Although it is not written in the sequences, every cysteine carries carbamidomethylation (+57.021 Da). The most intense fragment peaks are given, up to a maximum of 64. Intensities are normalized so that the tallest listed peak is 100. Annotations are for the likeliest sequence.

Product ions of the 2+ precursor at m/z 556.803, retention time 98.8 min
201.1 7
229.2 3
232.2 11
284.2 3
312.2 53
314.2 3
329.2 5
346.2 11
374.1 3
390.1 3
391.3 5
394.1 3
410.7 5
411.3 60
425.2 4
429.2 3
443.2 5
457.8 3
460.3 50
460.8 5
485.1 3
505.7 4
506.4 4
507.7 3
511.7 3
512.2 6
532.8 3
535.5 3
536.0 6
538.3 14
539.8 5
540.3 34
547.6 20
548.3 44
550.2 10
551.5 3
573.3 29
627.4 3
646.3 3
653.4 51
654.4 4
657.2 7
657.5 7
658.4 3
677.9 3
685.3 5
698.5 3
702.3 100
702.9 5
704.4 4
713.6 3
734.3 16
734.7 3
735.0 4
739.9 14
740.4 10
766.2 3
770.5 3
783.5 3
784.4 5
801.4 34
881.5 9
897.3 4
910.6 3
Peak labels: y2 +GR (232.2); y3 +N (346.2); y4 +N (460.3); y5 +I (573.3); y6 +E (702.3); y7 +V (801.4); b3 +[+27.9949]-GLL (312.2); b4 +V (411.3); b5 +E (540.3); b6 +I (653.4); b8 +NN (881.5); y3-NH3 (329.2); y4-NH3 (443.2); y6-NH3 (685.3); y7-NH3 (784.4); a3 (284.2); parent-H2O²⁺ (548.3); b6 13C (654.4)
Peptide: [+27.9949]-GLLVEINNGR
Certainty: 0.90
Other contenders: none
Modifications: formylation on the N-terminus | Calculated monoisotopic mass: 1111.5986 Da | Protein match: Chlorophyll a-b binding protein, chloroplastic (AB1Y20_001867, A0AB34J772) | Protein positions: 203-212 | Protein's organism: Prymnesium parvum | Measured neutral mass: 1111.591 Da | Stretches of unproven order: G1-L3, G9-R10

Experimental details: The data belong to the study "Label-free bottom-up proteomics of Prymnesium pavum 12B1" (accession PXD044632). The material is from Prymnesium parvum. The sample: strain: 12B1; material: lyophilized cell pellet; extract: tryptic peptides (urea/SDS lysate). Enzyme used for proteolysis: trypsin. Acquisition details: instrument Orbitrap Fusion, fragmentation CID. Fragments were measured at unit resolution, so match them within 0.5 m/z.